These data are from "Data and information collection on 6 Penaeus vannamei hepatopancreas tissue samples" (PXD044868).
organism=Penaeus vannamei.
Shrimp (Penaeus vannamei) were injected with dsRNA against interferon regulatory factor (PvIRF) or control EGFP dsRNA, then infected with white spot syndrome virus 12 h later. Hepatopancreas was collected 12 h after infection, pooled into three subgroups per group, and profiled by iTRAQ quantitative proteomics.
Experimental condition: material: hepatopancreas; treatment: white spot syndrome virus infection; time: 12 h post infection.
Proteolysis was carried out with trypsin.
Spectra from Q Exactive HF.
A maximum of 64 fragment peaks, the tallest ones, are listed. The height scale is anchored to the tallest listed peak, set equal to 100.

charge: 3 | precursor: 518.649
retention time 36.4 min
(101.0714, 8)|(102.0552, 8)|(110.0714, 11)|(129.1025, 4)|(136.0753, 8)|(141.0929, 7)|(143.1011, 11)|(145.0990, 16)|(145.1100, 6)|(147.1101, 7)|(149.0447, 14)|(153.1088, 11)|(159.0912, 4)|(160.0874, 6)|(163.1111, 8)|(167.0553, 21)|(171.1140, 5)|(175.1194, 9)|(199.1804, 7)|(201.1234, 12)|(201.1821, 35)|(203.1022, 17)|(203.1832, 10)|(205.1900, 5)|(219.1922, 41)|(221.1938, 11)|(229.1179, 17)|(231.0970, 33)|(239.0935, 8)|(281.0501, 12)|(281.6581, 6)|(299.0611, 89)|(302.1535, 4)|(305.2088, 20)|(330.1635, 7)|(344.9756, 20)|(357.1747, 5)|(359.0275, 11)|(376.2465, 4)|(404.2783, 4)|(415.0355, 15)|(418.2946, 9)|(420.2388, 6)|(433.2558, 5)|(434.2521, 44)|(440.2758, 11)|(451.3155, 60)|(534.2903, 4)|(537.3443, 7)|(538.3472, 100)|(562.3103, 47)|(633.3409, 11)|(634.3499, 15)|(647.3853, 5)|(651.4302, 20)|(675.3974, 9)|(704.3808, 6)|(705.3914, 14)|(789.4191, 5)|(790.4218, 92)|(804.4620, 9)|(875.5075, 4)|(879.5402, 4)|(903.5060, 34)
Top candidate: [iTRAQ8plex]-EQIDLISK[iTRAQ8plex]
Probability: 0.99
Runners-up: n/a
Molecular formula: C55[13C]14H120N16[15N]2O21; Matched intensity: 43%; Bond coverage: 7 of 7; Residues whose order the peaks leave open: none
Fragment annotation: 101.07 -> immonium Q; 102.06 -> immonium E; 305.21 -> tag ion; 357.17 -> int QID; 434.25 -> b1; 440.28 -> y5^2; 451.32 -> y1; 538.35 -> y2; 562.31 -> b2; 651.43 -> y3; 675.40 -> b3; 790.42 -> b4; 875.51 -> a5; 879.54 -> y5; 903.51 -> b5